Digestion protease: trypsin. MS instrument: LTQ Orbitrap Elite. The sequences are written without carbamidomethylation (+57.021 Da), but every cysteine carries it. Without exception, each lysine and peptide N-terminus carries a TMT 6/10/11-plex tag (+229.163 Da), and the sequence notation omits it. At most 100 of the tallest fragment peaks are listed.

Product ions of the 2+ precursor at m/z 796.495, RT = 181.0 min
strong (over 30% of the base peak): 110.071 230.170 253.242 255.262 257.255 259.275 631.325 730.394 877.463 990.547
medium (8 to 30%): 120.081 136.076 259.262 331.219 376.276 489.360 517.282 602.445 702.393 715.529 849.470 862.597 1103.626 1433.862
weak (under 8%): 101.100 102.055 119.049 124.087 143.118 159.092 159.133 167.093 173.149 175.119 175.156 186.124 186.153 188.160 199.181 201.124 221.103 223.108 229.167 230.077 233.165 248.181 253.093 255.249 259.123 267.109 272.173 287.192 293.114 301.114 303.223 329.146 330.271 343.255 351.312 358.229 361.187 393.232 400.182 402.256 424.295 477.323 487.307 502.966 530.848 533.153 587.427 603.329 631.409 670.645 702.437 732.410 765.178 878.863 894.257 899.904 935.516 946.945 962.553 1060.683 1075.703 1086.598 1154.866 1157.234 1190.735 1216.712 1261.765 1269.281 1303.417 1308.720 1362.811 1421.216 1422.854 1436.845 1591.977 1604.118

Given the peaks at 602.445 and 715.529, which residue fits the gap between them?
For a gap of 113.084, the match is leucine or isoleucine (L/I), with residue mass 113.084.

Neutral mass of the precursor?
The expression (m/z − 1.00728) × 2 evaluates to 1590.975 Da.

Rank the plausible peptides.
TADNVFLLLK, 99%

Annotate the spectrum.
mz,ion
230.170,intact tag
877.463,b6
990.547,b7
730.394,b5
631.325,b4
517.282,b3
376.276,y1
489.360,y2
1103.626,b8
602.445,y3
120.081,imm(F)
862.597,y5
715.529,y4
331.219,b1
849.470,a6
402.256,b2
303.223,a1
1591.977,parent
1075.703,y7
1261.765,y9
962.553,a7
1216.712,b9
400.182,internal ADNV
301.114,internal ADN
361.187,internal NVF
1190.735,y8
603.329,a4
329.146,internal DNV
1086.598,b8-NH3